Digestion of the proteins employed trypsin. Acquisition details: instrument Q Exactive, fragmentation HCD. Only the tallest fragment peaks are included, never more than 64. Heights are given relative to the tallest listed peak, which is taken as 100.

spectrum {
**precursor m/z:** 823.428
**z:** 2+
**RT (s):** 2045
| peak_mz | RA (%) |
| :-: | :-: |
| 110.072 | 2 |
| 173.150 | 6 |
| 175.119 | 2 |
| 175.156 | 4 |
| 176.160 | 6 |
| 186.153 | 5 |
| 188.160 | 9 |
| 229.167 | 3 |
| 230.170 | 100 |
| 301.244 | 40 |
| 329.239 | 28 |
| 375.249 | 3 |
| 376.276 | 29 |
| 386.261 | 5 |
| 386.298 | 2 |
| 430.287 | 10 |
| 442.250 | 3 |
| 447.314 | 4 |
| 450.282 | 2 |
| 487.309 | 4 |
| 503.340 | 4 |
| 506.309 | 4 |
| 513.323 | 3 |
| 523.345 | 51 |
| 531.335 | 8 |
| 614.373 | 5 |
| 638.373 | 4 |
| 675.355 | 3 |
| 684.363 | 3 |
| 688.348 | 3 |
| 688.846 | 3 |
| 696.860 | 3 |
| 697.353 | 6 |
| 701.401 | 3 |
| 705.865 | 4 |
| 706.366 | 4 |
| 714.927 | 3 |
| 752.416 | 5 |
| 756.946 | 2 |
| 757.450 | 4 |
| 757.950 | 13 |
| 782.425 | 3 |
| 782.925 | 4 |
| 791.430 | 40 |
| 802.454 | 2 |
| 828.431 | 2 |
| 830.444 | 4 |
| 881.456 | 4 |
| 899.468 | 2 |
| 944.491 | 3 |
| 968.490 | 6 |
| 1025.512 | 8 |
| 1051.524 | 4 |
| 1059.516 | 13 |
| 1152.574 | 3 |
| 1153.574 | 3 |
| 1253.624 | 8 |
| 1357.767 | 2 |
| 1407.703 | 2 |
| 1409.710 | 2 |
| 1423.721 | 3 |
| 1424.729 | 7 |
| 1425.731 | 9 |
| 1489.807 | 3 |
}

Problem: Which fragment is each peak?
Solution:
230.170	intact tag
301.244	a1
329.239	b1
376.276	y1
430.287	b2
503.340	a3
513.323	b3-H2O
523.345	y2
531.335	b3
614.373	b4-CH4SO
638.373	y3
701.401	b5-CH4SO
752.416	y4
791.430	precursor-CH4SO^2+
830.444	b6-CH4SO
881.456	y5
944.491	b7-CH4SO
968.490	y6
1051.524	y7-CH4SO
1059.516	b8-CH4SO
1152.574	y8-CH4SO
1153.574	y8-CH4SO 13C
1253.624	y9-CH4SO

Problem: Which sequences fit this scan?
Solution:
1. [+229.1629]-VTTM[+15.9949]SENDFK[+229.1629] (near certain)

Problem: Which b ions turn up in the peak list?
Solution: b1, b2 and b3.